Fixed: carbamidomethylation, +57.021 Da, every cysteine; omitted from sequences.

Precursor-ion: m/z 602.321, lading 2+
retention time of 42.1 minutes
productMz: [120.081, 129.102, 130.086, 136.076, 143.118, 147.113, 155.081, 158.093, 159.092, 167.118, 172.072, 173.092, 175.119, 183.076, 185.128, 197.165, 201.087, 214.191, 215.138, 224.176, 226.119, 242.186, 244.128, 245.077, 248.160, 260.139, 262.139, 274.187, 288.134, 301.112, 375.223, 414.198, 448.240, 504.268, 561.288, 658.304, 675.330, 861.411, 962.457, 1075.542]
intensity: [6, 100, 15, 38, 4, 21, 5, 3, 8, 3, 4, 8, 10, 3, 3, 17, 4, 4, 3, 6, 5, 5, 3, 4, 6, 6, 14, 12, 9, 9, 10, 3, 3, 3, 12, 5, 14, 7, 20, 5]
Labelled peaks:
mz,ion
147.113,y1 +K
262.139,y2 +D
375.223,y3 +L
504.268,y4 +E
561.288,y5 +G
675.330,y6 +N
861.411,y7 +W
962.457,y8 +T
1075.542,y9 +I
242.186,b2 +KI
129.102,y1-H2O
130.086,y1-NH3
244.128,y2-H2O
658.304,y6-NH3
224.176,b2-H2O
214.191,a2
301.112,internal NGE
414.198,internal NGEL
159.092,immonium W
Best match: KITWNGELDK 0.99
Mods: none | Matched intensity: 63% | Bond coverage: 9 of 9 | Source protein: OmpA family protein (TDE_2028, Q73L37) | Organism: Treponema denticola | Neutral mass: 1202.627 Da

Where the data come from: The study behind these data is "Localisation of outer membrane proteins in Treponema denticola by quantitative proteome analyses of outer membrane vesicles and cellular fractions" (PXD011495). The sample is from Treponema denticola ATCC 35405. Recorded for this sample: strain: ATCC 35405. Peptides were generated by digestion with trypsin. The measurements were made on Q Exactive.